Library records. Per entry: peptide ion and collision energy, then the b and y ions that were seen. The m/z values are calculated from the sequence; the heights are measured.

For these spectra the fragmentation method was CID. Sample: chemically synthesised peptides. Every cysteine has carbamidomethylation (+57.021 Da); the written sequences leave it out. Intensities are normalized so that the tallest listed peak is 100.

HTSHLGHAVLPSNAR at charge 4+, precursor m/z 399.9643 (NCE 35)
mz: 120.0606, int: 1 <b2^2>
mz: 155.0731, int: 1 <b4^3>
mz: 175.1190, int: 1 <y1>
mz: 180.6031, int: 1 <y3^2>
mz: 224.1192, int: 1 <y4^2>
mz: 232.1060, int: 1 <b4^2>
mz: 239.1139, int: 1 <b2>
mz: 246.1561, int: 1 <y2>
mz: 272.6455, int: 44 <y5^2>
mz: 281.1403, int: 1 <b8^3>
mz: 288.6481, int: 1 <b5^2>
mz: 314.1631, int: 20 <b9^3>
mz: 322.1823, int: 2 <y9^3>
mz: 326.1459, int: 1 <b3>
mz: 329.1876, int: 20 <y6^2>
mz: 351.8578, int: 90 <b10^3>
mz: 360.1990, int: 3 <y3>
mz: 378.7218, int: 1 <y7^2>
mz: 378.8841, int: 1 <y11^3>
mz: 384.2087, int: 2 <b11^3>
mz: 385.6883, int: 3 <b7^2>
mz: 413.2194, int: 2 <b12^3>
mz: 414.2403, int: 1 <y8^2>
mz: 421.2068, int: 11 <b8^2>
mz: 447.2310, int: 6 <y4>
mz: 451.2337, int: 1 <b13^3>
mz: 453.5811, int: 1 <y13^3>
mz: 463.2048, int: 2 <b4>
mz: 470.7410, int: 100 <b9^2>
mz: 487.2637, int: 1 <y14^3>
mz: 511.2805, int: 1 <y10^2>
mz: 527.2831, int: 62 <b10^2>
mz: 544.2838, int: 45 <y5>
mz: 567.8226, int: 1 <y11^2>
mz: 576.2889, int: 1 <b5>
mz: 619.3254, int: 1 <b12^2>
mz: 633.3104, int: 1 <b6>
mz: 636.3520, int: 1 <y12^2>
mz: 657.3679, int: 2 <y6>
mz: 770.3693, int: 1 <b7>
mz: 841.4064, int: 1 <b8>
mz: 940.4748, int: 1 <b9>

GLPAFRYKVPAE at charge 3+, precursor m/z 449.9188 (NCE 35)
mz: 148.0604, int: 1 <y1>
mz: 171.1128, int: 4 <b2>
mz: 219.0975, int: 1 <y2>
mz: 268.1656, int: 1 <b3>
mz: 316.1503, int: 1 <y3>
mz: 321.6897, int: 1 <b6^2>
mz: 339.2027, int: 1 <b4>
mz: 353.6921, int: 1 <y6^2>
mz: 403.2214, int: 1 <b7^2>
mz: 415.2187, int: 1 <y4>
mz: 431.7427, int: 1 <y7^2>
mz: 467.2689, int: 1 <b8^2>
mz: 505.2769, int: 1 <y8^2>
mz: 516.8031, int: 1 <b9^2>
mz: 540.7955, int: 1 <y9^2>
mz: 543.3137, int: 1 <y5>
mz: 589.3218, int: 100 <y10^2>
mz: 600.8480, int: 1 <b11^2>
mz: 642.3722, int: 1 <b6>
mz: 645.8639, int: 1 <y11^2>
mz: 706.3770, int: 1 <y6>
mz: 805.4355, int: 1 <b7>
mz: 862.4781, int: 1 <y7>
mz: 1009.5466, int: 1 <y8>

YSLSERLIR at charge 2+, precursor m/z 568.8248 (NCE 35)
mz: 175.1190, int: 35 <y1>
mz: 251.1026, int: 17 <b2>
mz: 279.1977, int: 37 <y4^2>
mz: 288.2030, int: 12 <y2>
mz: 343.7190, int: 4 <y5^2>
mz: 364.1867, int: 1 <b3>
mz: 368.6848, int: 1 <b6^2>
mz: 387.2350, int: 7 <y6^2>
mz: 401.2871, int: 25 <y3>
mz: 425.2269, int: 1 <b7^2>
mz: 443.7771, int: 19 <y7^2>
mz: 451.2187, int: 4 <b4>
mz: 481.7689, int: 1 <b8^2>
mz: 487.2931, int: 20 <y8^2>
mz: 557.3882, int: 30 <y4>
mz: 580.2613, int: 2 <b5>
mz: 686.4308, int: 4 <y5>
mz: 736.3624, int: 17 <b6>
mz: 773.4628, int: 7 <y6>
mz: 849.4465, int: 24 <b7>
mz: 886.5469, int: 4 <y7>
mz: 962.5306, int: 100 <b8>
mz: 973.5789, int: 1 <y8>

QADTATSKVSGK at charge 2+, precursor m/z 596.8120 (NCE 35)
mz: 200.1030, int: 1 <b2>
mz: 204.1343, int: 1 <y2>
mz: 291.1663, int: 1 <y3>
mz: 303.1845, int: 1 <y6^2>
mz: 315.1299, int: 1 <b3>
mz: 389.2269, int: 1 <y8^2>
mz: 390.2347, int: 12 <y4>
mz: 402.1983, int: 1 <b8^2>
mz: 439.7507, int: 1 <y9^2>
mz: 451.7325, int: 1 <b9^2>
mz: 487.2147, int: 2 <b5>
mz: 495.2485, int: 2 <b10^2>
mz: 518.3297, int: 1 <y5>
mz: 523.7593, int: 17 <b11^2>
mz: 532.7828, int: 22 <y11^2>
mz: 588.2624, int: 100 <b6>
mz: 706.4094, int: 1 <y7>
mz: 777.4465, int: 1 <y8>
mz: 803.3893, int: 11 <b8>
mz: 878.4942, int: 1 <y9>
mz: 902.4578, int: 1 <b9>
mz: 989.4898, int: 1 <b10>
mz: 993.5211, int: 1 <y10>
mz: 1046.5112, int: 41 <b11>
mz: 1064.5582, int: 10 <y11>

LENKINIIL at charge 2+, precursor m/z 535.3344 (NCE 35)
mz: 243.1339, int: 8 <b2>
mz: 243.1396, int: 8 <b4^2>
mz: 245.1860, int: 13 <y2>
mz: 356.7030, int: 1 <b6^2>
mz: 357.1768, int: 1 <b3>
mz: 357.2496, int: 1 <y6^2>
mz: 358.2700, int: 2 <y3>
mz: 413.2451, int: 41 <b7^2>
mz: 469.7871, int: 100 <b8^2>
mz: 472.3130, int: 2 <y4>
mz: 478.7924, int: 1 <y8^2>
mz: 485.2718, int: 6 <b4>
mz: 585.3970, int: 1 <y5>
mz: 598.3559, int: 6 <b5>
mz: 712.3988, int: 6 <b6>
mz: 713.4920, int: 3 <y6>
mz: 825.4828, int: 78 <b7>
mz: 827.5349, int: 16 <y7>
mz: 938.5670, int: 12 <b8>
mz: 956.5775, int: 1 <y8>

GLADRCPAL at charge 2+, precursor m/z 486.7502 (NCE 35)
mz: 171.1128, int: 5 <b2>
mz: 203.1390, int: 1 <y2>
mz: 242.1499, int: 3 <b3>
mz: 257.1426, int: 1 <b5^2>
mz: 300.1918, int: 12 <y3>
mz: 337.1580, int: 1 <b6^2>
mz: 357.1768, int: 2 <b4>
mz: 385.6843, int: 10 <b7^2>
mz: 401.6974, int: 22 <y7^2>
mz: 421.2029, int: 100 <b8^2>
mz: 458.2395, int: 4 <y8^2>
mz: 460.2224, int: 6 <y4>
mz: 513.2780, int: 5 <b5>
mz: 616.3235, int: 4 <y5>
mz: 673.3086, int: 15 <b6>
mz: 731.3505, int: 8 <y6>
mz: 770.3614, int: 1 <b7>
mz: 802.3876, int: 17 <y7>
mz: 841.3985, int: 10 <b8>
mz: 915.4717, int: 1 <y8>